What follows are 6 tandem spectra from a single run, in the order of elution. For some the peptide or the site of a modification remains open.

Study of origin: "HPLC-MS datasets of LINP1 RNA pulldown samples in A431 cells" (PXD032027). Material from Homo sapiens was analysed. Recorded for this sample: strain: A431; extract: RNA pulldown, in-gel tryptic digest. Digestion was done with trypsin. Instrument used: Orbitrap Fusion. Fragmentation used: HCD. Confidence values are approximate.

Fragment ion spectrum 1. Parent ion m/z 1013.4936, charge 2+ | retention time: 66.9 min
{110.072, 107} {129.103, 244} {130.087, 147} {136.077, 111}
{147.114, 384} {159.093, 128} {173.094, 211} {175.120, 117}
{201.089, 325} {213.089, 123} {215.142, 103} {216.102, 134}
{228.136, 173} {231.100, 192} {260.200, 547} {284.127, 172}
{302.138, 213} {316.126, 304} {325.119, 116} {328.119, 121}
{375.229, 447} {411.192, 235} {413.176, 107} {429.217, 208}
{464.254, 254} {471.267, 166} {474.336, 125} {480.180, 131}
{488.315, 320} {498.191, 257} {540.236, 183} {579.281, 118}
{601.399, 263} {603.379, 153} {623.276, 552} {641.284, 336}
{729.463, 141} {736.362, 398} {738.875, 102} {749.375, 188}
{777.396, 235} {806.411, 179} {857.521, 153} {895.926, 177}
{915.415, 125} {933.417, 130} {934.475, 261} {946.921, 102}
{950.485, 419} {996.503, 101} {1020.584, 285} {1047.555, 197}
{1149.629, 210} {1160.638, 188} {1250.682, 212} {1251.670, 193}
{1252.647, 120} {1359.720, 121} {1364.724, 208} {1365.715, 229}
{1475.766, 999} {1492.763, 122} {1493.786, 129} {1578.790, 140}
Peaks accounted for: {"y1 +K": 147.11, "y2 +I": 260.20, "y3 +D": 375.23, "y4 +L": 488.32, "y5 +L": 601.40, "y6 +Q": 729.46, "y7 +Q": 857.52, "y8 +Y": 1020.58, "y9 +E": 1149.63, "y10 +T": 1250.68, "y11 +N": 1364.72, "b2 +ET": 231.10, "y1-H2O": 129.10, "y1-NH3": 130.09, "y12-NH3": 1475.77, "b2-H2O": 213.09, "imm Y": 136.08}
Peptide: ETEC[+71.0371]QNTEYQQLLDIK
Assignment confidence: 0.90

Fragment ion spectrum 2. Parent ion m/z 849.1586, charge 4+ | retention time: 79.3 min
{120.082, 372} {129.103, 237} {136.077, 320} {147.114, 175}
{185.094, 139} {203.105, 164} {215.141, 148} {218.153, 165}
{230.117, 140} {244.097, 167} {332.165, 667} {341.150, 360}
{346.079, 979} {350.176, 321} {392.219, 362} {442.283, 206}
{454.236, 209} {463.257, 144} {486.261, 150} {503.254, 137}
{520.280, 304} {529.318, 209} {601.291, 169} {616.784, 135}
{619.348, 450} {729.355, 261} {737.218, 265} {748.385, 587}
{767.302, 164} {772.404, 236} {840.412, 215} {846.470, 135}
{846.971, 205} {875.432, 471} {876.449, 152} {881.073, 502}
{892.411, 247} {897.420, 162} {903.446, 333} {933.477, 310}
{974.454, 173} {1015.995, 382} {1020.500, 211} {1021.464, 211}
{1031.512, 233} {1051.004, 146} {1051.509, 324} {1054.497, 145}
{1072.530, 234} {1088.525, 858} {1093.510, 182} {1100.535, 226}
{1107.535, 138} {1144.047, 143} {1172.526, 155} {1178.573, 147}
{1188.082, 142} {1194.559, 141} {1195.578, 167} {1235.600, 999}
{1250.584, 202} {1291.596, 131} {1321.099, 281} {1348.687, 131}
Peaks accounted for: {"y1 +K": 147.11, "y2 +A": 218.15, "y4 +SS": 392.22, "y5 +Q": 520.28, "y6 +V": 619.35, "y7 +E": 748.39, "y8 +Q": 876.45, "y9 +G": 933.48, "y10 +S": 1020.50, "y11 +S": 1107.54, "y12 +S": 1194.56, "y19(2+)": 1016.00, "y20(2+) +I": 1072.53, "b4": 486.26, "b5 +N[+0.9840]": 601.29, "b6 +Q": 729.36, "b7 +Y": 892.41, "b8 +E": 1021.46, "b17(2+)": 1051.00, "b18(2+) +V": 1100.54, "b19(2+) +S": 1144.05, "y1-H2O": 129.10, "y5-NH3": 503.25, "b10-H2O(2+)": 616.78, "b20-H2O(2+)": 1178.57, "b22-H2O(2+)": 1250.58, "imm Y": 136.08, "b17(2+)+i": 1051.51}
Peptide: KDIEN[+0.9840]QYETQITQIEHEVSSSGQEVQSSAK
Assignment confidence: 0.85

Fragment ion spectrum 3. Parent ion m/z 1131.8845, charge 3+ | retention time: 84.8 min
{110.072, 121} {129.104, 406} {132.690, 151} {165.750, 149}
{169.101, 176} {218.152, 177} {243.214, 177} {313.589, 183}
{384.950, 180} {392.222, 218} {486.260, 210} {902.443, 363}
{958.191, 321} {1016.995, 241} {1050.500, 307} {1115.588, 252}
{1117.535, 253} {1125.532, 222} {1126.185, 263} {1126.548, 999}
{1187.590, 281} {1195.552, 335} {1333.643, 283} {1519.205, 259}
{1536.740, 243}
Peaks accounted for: {"y2 +AK": 218.15, "y4 +SS": 392.22, "y12": 1195.55, "y22(2+)": 1187.59, "y24(2+) +YE": 1333.64, "y27(2+) +ENQ": 1519.21, "b4": 486.26, "b17(2+)": 1050.50, "y1-H2O": 129.10, "b27-NH3(2+)": 1536.74, "precursor-NH3(3+)": 1126.19, "imm H": 110.07}
Peptide: KDIENQYETQITQIEHEVSSSGQEVQ[+0.9840]SSAK
Assignment confidence: 0.30
Not ruled out: KDIENQYETQITQIEHEVSSSGQ[+0.9840]EVQSSAK (confidence 0.25)
Positional isomers that this scan does not fully resolve.

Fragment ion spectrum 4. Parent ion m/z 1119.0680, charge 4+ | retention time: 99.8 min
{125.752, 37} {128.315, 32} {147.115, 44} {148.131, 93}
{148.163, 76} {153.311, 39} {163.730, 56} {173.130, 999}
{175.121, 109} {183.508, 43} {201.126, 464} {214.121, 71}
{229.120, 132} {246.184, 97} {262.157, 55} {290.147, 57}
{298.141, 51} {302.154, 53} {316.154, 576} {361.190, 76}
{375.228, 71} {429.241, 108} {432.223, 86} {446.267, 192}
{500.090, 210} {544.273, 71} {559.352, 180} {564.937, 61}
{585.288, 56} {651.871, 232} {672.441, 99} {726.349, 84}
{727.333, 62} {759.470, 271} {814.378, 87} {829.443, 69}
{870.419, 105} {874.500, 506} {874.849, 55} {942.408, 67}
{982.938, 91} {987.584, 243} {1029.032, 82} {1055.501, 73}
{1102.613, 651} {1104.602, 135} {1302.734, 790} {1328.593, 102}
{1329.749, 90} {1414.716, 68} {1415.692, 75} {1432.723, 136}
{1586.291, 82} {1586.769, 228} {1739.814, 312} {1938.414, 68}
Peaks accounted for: {"y1 +K": 147.12, "y2 +V": 246.18, "y3 +E": 375.23, "y4 +A": 446.27, "y5 +I": 559.35, "y6 +I": 672.44, "y7 +S": 759.47, "y8 +D": 874.50, "y4-NH3": 429.24}
Peptide: QLYEEEIRELQSQISDTSVVLSMDNSRSLDMDSIIAEVK as its M+2 isotope
Assignment confidence: 0.35
Not ruled out: QLYEEEIRELQ[+0.9840]SQISDTSVVLSMDNSRSLDMDSIIAEVK as its M+1 isotope (confidence 0.15); Q[+0.9840]LYEEEIRELQSQISDTSVVLSMDNSRSLDMDSIIAEVK as its M+1 isotope (confidence 0.05)
The extra dalton could be deamidation or an isotope peak.

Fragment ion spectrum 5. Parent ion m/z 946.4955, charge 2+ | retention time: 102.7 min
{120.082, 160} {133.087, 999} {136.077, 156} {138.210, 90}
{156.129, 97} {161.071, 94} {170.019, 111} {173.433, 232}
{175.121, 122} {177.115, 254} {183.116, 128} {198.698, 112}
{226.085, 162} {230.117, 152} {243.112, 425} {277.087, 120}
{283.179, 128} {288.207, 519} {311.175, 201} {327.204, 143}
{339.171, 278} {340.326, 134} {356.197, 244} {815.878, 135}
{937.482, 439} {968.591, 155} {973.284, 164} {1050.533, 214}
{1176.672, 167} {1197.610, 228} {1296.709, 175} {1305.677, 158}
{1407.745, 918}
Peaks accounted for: {"y1 +R": 175.12, "y2 +L": 288.21, "y8": 1050.53, "y9 +F": 1197.61, "y11 +PL": 1407.75, "b2 +QN": 243.11, "b3 +L": 356.20, "b2-NH3": 226.09, "b3-NH3": 339.17, "precursor-H2O(2+)": 937.48, "imm F": 120.08, "imm Y": 136.08}
Peptide: QNLEPLFEQYINN[+0.9840]LR
Assignment confidence: 0.95

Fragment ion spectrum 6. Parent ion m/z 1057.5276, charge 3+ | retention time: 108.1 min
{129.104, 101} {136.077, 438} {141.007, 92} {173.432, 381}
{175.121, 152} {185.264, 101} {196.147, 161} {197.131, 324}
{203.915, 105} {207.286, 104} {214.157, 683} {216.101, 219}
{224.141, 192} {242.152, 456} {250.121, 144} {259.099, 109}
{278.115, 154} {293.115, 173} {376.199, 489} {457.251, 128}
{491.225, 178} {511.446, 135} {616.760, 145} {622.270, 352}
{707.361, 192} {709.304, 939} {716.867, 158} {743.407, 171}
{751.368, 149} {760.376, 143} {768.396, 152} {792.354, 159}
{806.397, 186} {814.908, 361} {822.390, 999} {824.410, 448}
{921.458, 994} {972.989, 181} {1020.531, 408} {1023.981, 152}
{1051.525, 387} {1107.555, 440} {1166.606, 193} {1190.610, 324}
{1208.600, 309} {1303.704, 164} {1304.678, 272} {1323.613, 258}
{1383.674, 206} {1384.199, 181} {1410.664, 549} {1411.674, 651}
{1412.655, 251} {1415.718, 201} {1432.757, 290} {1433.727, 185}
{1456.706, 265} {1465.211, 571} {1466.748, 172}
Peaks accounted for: {"y1 +R": 175.12, "y3 +NS": 376.20, "y4 +D": 491.23, "y5 +M": 622.27, "y6 +S": 709.30, "y7 +L": 822.39, "y8 +V": 921.46, "y9 +V": 1020.53, "y10 +S": 1107.56, "y11 +T": 1208.60, "y13 +SD": 1410.66, "y24(2+)": 1383.67, "y25(2+) +Y": 1465.21, "b2 +QL": 242.15, "b6": 792.35, "b11(2+)": 716.87, "b12(2+) +S": 760.38, "b13(2+) +Q": 824.41, "y11-H2O": 1190.61, "y25-NH3(2+)": 1456.71, "b2-H2O": 224.14, "b12-H2O(2+)": 751.37, "b16-H2O(2+)": 972.99, "b17-NH3(2+)": 1023.98, "a2": 214.16, "precursor-H2O(3+)": 1051.53, "internal SQ": 216.10, "internal YE": 293.12, "imm Y": 136.08, "y13+i": 1411.67}
Peptide: QLYEEEIRELQ[+0.9840]SQISDTSVVLSMDNSR
Assignment confidence: 0.85